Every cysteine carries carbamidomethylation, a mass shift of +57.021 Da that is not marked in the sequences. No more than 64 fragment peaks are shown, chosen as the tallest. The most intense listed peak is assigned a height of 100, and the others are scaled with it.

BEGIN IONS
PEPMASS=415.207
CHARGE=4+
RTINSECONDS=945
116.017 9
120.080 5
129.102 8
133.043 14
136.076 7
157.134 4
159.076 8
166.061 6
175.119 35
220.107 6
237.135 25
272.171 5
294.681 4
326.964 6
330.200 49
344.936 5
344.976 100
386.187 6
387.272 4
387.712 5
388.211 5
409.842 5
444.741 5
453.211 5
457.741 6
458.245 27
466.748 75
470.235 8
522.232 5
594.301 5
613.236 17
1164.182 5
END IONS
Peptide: VHSECLTGDALGSRR [99%]
Modified residues: only the fixed ones; Formula: C66H112N24O24S; Monoisotopic mass: 1656.8002 Da; Share of listed intensity explained: 57%; Cleavages seen: 8 of 14; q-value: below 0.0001; Protein: Multifunctional fusion protein (ribA, A0A0H3C6U2); Protein positions: 251-265; Measured neutral mass: 1656.799 Da; Order taken from the database: V1-H2, S3-E4, T7-G8, L11-R14
Fragment matches: 133.043 (imm. C(cam)) | 159.076 (internal TG) | 175.119 (y1) | 237.135 (b2) | 294.681 (y5++) | 330.200 (y6++) | 387.712 (y7++) | 453.211 (b4) | 457.741 (y9-H2O++) | 458.245 (y4-NH3) | 466.748 (y9++) | 594.301 (y11-H2O++) | 613.236 (b5)

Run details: Origin (species): Caulobacter vibrioides. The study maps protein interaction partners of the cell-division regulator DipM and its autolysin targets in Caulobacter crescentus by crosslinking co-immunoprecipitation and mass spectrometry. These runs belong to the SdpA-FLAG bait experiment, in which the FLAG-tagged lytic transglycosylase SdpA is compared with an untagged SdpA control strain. The sample was digested using trypsin. Acquisition details: instrument Q Exactive Plus, fragmentation HCD.